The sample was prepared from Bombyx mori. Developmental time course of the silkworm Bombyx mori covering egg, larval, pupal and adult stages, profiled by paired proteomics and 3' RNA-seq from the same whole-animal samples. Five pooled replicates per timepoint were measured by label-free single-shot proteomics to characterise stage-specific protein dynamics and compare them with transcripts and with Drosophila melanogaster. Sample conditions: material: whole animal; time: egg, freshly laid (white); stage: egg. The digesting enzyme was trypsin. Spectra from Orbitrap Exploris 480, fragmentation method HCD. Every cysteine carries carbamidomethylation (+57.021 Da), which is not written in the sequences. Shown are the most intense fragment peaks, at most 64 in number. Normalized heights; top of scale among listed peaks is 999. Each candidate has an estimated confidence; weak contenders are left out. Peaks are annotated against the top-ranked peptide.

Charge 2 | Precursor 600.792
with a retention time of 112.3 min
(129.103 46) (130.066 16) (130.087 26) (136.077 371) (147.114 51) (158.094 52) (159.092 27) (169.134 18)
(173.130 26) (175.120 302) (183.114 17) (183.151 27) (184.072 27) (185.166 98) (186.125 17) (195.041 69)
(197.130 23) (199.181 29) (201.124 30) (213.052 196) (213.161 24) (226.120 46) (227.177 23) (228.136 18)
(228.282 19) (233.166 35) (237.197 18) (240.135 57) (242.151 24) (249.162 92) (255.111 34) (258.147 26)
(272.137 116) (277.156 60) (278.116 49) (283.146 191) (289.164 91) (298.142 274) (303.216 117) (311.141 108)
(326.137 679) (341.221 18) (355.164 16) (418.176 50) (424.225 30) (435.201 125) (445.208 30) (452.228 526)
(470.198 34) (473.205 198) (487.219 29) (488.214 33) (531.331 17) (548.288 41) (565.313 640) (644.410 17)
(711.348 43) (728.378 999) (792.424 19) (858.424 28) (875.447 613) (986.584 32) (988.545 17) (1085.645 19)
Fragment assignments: 175.120 y1 +R | 289.164 y2 +N | 452.228 y3 +Y | 565.313 y4 +I | 728.378 y5 +Y | 875.447 y6 +F | 213.052 b2 +DN[Ammonia-loss] | 326.137 b3 +L | 473.205 b4 +F | 158.094 y1-NH3 | 272.137 y2-NH3 | 435.201 y3-NH3 | 548.288 y4-NH3 | 711.348 y5-NH3 | 858.424 y6-NH3 | 195.041 b2-H2O | 298.142 a3 | 445.208 a4 | 249.162 int YI-CO | 277.156 int YI | 278.116 int YN | 283.146 int FY-CO | 311.141 int FY | 424.225 int LFY | 136.077 Imm-Y
Top candidate: DN[Ammonia-loss]LFYIYNR [75%]
Measured neutral mass: 1199.569 Da